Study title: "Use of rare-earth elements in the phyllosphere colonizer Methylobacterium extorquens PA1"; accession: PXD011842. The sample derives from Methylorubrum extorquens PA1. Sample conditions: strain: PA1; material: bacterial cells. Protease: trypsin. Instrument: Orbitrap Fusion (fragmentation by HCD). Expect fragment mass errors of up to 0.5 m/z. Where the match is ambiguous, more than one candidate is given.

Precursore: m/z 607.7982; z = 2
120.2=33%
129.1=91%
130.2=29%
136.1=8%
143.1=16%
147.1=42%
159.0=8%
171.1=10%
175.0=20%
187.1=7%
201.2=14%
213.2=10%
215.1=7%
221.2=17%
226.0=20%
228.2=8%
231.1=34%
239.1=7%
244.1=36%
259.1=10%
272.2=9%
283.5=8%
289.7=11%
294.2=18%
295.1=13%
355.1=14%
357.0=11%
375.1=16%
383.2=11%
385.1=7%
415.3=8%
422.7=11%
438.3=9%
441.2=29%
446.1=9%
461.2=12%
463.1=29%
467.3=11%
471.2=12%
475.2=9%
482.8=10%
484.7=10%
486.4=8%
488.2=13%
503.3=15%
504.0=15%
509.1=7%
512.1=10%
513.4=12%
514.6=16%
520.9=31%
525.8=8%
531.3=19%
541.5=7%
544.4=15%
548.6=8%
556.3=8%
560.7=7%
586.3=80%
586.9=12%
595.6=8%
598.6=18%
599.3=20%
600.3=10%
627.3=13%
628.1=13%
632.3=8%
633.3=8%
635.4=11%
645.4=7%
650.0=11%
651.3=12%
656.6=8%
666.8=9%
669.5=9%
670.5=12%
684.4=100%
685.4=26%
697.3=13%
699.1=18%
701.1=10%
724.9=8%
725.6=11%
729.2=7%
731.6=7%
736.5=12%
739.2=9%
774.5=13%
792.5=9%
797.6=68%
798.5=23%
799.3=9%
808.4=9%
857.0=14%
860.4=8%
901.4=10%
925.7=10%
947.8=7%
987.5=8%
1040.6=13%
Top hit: (carb)-MDKIGADFFK
Estimated probability: 0.90
Modified residues: carbamylation on the N-terminus | Chemical formula: C55H83N13O16S | Share of listed intensity explained: 34% | Species: Methylorubrum extorquens | Neutral mass: 1213.582 Da | Stretches of unproven order: D2-K3
Matched peaks: imm. F (120.2); y1-H2O (129.1); y1 (147.1); b1 (175.0); y2 (294.2); y3 (441.2); a4 (503.3); y9++ (520.9); b4 (531.3); y4 (556.3); y5 (627.3); y6 (684.4); y6 iso1 (685.4); y7 (797.6); y7 iso1 (798.5); y9 (1040.6)